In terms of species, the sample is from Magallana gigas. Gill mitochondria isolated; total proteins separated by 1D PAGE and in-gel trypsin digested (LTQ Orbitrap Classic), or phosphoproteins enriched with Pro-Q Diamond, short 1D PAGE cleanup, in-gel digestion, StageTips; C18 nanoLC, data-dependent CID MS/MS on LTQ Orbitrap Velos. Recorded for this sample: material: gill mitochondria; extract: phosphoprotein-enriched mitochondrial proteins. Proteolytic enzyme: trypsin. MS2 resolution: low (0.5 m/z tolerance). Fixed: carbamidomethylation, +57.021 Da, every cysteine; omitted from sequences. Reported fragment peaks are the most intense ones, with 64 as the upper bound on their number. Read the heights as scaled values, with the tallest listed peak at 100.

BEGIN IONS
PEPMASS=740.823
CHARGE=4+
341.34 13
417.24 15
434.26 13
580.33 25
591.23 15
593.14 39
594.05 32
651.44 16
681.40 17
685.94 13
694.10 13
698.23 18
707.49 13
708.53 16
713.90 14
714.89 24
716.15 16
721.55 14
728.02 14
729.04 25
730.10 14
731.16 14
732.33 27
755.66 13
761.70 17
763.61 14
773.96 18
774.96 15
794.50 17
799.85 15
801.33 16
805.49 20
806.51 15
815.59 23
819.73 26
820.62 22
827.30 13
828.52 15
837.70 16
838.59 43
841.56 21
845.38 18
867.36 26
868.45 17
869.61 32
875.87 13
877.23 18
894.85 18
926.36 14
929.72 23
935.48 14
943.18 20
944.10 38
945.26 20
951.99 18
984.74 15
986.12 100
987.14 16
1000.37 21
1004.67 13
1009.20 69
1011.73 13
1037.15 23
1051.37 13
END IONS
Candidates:
1. EQWDSQAVNDLQDSYGQEWTYNQR - 99%
PTMs: none; Intensity explained: 18%; Bonds covered: 6 of 23
Peak assignments: 1009.20 is y16++; 944.10 is b8; 867.36 is y6; 580.33 is y4; 945.26 is b8 isotope; 951.99 is y15++; 868.45 is y6 isotope; 837.70 is y13++; 417.24 is y3